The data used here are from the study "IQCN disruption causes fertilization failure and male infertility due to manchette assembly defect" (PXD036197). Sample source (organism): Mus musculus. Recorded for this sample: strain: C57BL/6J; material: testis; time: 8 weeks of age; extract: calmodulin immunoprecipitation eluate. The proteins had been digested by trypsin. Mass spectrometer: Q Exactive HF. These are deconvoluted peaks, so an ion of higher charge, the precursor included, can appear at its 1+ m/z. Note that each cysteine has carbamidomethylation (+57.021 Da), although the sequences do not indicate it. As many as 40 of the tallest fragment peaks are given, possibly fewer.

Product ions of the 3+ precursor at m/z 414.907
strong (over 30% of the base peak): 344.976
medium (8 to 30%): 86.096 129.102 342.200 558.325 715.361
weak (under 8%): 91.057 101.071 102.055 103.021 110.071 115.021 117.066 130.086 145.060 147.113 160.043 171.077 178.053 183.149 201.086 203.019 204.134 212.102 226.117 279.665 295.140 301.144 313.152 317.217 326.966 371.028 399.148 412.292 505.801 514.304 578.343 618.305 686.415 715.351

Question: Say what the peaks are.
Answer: y1+ = 147.11, y6+ = 558.33, y6++ = 279.67, y7+ = 686.42, y10++ = 514.30, y12++ = 578.34, b2+ = 145.06, y1-H2O+ = 129.10, y1-NH3+ = 130.09, y10-NH3++ = 505.80, a2+ = 117.07, internal-PGA = 226.12, internal-PGAS = 313.15, internal-ELV = 342.20, immonium L/I = 86.10, immonium E = 102.06

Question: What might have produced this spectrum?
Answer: SGAELVKPGASVK (confidence 0.99)

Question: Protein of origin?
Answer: Igh protein (Igh, Q8VCX4), residues 26 to 38; the same sequence is also encoded elsewhere (other genes: 13).